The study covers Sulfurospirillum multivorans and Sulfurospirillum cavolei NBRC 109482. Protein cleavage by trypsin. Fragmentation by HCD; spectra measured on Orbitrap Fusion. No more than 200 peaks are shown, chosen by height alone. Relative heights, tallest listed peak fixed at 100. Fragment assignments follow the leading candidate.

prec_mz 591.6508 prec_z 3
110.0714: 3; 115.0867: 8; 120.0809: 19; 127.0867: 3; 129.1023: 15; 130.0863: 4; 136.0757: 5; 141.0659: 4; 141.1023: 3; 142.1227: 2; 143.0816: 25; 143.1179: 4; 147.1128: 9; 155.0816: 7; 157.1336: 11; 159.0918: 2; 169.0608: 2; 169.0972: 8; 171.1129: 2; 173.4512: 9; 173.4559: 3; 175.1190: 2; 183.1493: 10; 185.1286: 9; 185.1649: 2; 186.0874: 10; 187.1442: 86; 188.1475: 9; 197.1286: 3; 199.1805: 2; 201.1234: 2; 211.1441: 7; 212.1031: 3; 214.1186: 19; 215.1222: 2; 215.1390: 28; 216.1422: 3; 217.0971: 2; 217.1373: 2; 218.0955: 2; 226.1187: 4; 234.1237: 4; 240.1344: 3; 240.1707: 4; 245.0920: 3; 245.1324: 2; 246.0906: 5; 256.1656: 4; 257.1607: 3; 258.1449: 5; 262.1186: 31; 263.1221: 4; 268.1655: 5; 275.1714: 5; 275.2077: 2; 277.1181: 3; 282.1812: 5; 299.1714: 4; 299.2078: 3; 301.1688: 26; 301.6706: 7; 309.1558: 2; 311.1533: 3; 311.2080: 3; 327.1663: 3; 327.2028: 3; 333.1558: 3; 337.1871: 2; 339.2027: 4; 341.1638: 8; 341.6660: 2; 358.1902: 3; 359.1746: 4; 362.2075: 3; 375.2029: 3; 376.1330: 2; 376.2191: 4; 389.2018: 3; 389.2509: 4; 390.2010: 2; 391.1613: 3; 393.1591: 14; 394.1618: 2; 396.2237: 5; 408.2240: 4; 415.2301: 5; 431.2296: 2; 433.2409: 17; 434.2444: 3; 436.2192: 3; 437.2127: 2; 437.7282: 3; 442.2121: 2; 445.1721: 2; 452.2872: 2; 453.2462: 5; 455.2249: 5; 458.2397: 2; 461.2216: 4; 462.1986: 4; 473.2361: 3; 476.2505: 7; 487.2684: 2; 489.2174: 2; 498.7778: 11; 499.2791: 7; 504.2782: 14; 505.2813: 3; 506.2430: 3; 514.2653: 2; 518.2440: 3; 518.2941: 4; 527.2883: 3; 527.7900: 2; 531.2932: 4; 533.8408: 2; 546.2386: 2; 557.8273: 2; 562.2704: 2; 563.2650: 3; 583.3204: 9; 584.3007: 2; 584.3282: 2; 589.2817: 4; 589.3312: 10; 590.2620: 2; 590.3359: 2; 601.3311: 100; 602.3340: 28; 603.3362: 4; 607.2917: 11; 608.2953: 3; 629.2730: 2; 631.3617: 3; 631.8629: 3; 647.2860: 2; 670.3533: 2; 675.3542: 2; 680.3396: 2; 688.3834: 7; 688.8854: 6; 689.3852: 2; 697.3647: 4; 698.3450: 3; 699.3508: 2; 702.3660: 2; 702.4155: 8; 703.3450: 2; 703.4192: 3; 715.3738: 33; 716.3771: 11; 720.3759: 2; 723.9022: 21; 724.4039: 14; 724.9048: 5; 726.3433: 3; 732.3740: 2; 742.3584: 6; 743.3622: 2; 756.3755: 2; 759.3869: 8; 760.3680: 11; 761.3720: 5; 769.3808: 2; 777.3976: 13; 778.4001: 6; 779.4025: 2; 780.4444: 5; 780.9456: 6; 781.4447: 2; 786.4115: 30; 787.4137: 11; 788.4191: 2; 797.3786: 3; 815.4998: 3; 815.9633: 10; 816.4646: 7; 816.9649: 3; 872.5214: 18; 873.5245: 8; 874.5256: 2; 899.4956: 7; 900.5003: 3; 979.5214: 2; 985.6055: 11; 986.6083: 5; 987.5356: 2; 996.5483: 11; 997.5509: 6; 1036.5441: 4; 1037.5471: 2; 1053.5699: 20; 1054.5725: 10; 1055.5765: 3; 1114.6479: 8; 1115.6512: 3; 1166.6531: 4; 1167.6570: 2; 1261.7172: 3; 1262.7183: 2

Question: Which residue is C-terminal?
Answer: Lysine, symbol K.

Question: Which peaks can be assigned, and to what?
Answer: [(120.0809, "Imm-F"), (127.0867, "int GP-CO"), (129.1023, "y1-H2O"), (130.0863, "y1-NH3"), (141.1023, "int PA-CO"), (143.1179, "int LG-CO"), (147.1128, "y1"), (155.0816, "int GP"), (157.1336, "int LA-CO"), (169.0972, "int PA"), (171.1129, "int LG"), (183.1493, "int PL-CO"), (185.1286, "int LA"), (186.0874, "int AN"), (187.1442, "a2"), (188.1475, "a2 M+1"), (197.1286, "b2-H2O"), (211.1441, "int PL"), (212.1031, "int NP"), (215.1390, "b2"), (216.1422, "b2 M+1"), (217.1373, "int ML-CO"), (218.0955, "int NM-CO"), (226.1187, "int PAG"), (234.1237, "int FN-CO"), (245.1324, "int ML"), (246.0906, "int NM"), (257.1607, "y2-H2O"), (258.1449, "y2-NH3"), (262.1186, "int FN"), (263.1221, "int FN M+1"), (268.1655, "int LGP"), (275.1714, "y2"), (282.1812, "int PLA"), (299.1714, "int LAN"), (301.1688, "y6 2+"), (301.6706, "y6 2+ M+1"), (327.1663, "int PAGT"), (339.2027, "int GPLA"), (358.1902, "y7 2+"), (359.1746, "int NML"), (362.2075, "b3"), (375.2029, "int IFN"), (376.2191, "y3"), (393.1591, "int FNM"), (394.1618, "int FNM M+1"), (396.2237, "int PLAN"), (415.2301, "y4-H2O"), (433.2409, "y4"), (434.2444, "y4 M+1"), (455.2249, "int PAGTQ"), (458.2397, "b4-H2O"), (476.2505, "b4"), (498.7778, "y10 2+"), (499.2791, "y10 2+ M+1"), (504.2782, "y5"), (505.2813, "y5 M+1"), (506.2430, "int IFNM"), (527.2883, "y11 2+"), (527.7900, "y11 2+ M+1"), (583.3204, "y6-H2O"), (584.3007, "y6-NH3"), (584.3282, "y6-H2O M+1"), (589.2817, "b5-H2O"), (601.3311, "y6"), (602.3340, "y6 M+1"), (603.3362, "y6 M+2"), (607.2917, "b5"), (608.2953, "b5 M+1"), (697.3647, "y7-H2O"), (698.3450, "y7-NH3"), (699.3508, "y7-NH3 M+1"), (702.3660, "b6-H2O"), (703.3450, "b6-NH3"), (715.3738, "y7"), (716.3771, "y7 M+1"), (720.3759, "b6"), (759.3869, "b7-H2O"), (760.3680, "b7-NH3"), (761.3720, "b7-NH3 M+1"), (769.3808, "y8-NH3"), (777.3976, "b7"), (778.4001, "b7 M+1"), (779.4025, "b7 M+2"), (786.4115, "y8"), (787.4137, "y8 M+1"), (788.4191, "y8 M+2"), (899.4956, "y9"), (900.5003, "y9 M+1"), (979.5214, "y10-NH3"), (987.5356, "b9"), (996.5483, "y10"), (997.5509, "y10 M+1"), (1036.5441, "y11-NH3"), (1037.5471, "y11-NH3 M+1"), (1053.5699, "y11"), (1054.5725, "y11 M+1"), (1055.5765, "y11 M+2"), (1166.6531, "y12"), (1167.6570, "y12 M+1")]

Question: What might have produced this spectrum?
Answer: {"TIFNMLGPLANPAGTQK": "firm, 99%"}
Further peaks fit a co-eluting peptide: AAALANFELGLLAENKK [z=3] - b2 143.0816, b3 214.1186, y2 275.2077, b4 327.2028, y3 389.2509, y4 518.2941, y5 589.3312, y6 702.4155, y7 815.4998, y8 872.5214, y9 985.6055, y10 1114.6479, y11 1261.7172